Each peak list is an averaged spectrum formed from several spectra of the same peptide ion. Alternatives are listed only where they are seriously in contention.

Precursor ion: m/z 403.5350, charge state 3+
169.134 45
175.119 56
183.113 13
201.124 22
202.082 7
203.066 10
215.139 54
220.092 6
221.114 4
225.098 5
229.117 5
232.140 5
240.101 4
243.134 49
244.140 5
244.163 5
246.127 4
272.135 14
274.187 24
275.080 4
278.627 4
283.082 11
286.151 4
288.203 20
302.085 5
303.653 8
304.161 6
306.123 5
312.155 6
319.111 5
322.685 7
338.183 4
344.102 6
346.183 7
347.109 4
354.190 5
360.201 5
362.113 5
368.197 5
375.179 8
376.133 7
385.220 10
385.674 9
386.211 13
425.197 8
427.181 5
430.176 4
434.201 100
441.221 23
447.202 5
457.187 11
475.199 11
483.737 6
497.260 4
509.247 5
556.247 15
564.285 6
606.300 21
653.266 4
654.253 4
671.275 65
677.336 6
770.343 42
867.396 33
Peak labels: 175.12 = y1 +R; 304.16 = y2 +E; 441.22 = y3 +H; 221.11 = y3++; 556.25 = y4 +D; 278.63 = y4++; 671.28 = y5 +D; 770.34 = y6 +V; 385.67 = y6++; 867.40 = y7 +P; 434.20 = y7++; 483.74 = y8++ +V; 243.13 = b2 +LE; 286.15 = y2-H2O; 653.27 = y5-H2O; 654.25 = y5-NH3; 425.20 = y7-H2O++; 215.14 = a2; 201.12 = EV-CO internal; 229.12 = EV internal; 312.16 = PVD internal; 427.18 = PVDD internal; 244.14 = b2 13C
Best hit: LEVPVDDHER
Conf.: very strong
Calculated mass: 1207.5833 Da; Matched intensity: 60%; Order not fixed by the main ion series: L1-E2

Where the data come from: The analysed material came from Escherichia coli. Fragmentation used: HCD.